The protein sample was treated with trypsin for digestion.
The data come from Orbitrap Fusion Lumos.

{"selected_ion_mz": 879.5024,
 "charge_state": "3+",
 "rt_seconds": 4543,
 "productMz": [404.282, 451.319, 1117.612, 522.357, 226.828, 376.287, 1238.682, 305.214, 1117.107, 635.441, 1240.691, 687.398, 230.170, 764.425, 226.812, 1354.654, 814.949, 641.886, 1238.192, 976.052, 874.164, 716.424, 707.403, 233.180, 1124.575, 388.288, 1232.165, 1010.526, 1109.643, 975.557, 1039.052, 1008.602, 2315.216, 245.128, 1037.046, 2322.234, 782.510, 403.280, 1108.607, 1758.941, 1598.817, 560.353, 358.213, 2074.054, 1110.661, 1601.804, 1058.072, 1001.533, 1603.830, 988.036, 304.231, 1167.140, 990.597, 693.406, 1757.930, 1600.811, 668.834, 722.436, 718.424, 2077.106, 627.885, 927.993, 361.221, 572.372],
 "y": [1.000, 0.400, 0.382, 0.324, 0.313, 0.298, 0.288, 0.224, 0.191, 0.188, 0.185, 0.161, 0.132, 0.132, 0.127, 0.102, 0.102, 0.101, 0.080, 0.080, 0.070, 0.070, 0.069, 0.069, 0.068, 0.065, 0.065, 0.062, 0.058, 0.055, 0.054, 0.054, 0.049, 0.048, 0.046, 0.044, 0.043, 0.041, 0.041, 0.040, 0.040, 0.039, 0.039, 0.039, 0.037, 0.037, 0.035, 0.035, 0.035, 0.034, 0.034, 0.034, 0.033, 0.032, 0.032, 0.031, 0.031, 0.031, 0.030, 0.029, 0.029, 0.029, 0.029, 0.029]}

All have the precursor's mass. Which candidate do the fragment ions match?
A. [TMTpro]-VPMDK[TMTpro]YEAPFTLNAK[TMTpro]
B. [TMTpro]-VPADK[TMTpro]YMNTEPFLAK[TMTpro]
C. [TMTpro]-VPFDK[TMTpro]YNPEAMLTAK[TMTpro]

[TMTpro]-VPADK[TMTpro]YMNTEPFLAK[TMTpro], labeled B. In terms of matched b and y ions, the counts are 5 for A, 20 for B and 5 for C.

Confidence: secure, 99%
Ions assigned: 451.319 = y1, 522.357 = y2, 635.441 = y3, 782.510 = y4, 1008.602 = y6, 1109.643 = y7, 975.557 = y11 2+, 1117.107 = y14 2+, 404.282 = b1, 572.372 = b3, 687.398 = b4, 560.353 = b5 2+, 641.886 = b6 2+, 707.403 = b7 2+, 764.425 = b8 2+, 814.949 = b9 2+, 1757.930 = b10, 927.993 = b11 2+, 1001.533 = b12 2+, 1058.072 = b13 2+, 990.597 = y6-H2O, 1108.607 = y14-NH3 2+, 376.287 = a1, 245.128 = int(PF), 358.213 = int(PFL), 716.424 = int(PADK[TMTpro]), 1010.526 = int(PADK[TMTpro]YM), 305.214 = tag ion, 976.052 = y11 2+ iso1, 1117.612 = y14 2+ iso1, 1758.941 = b10 iso1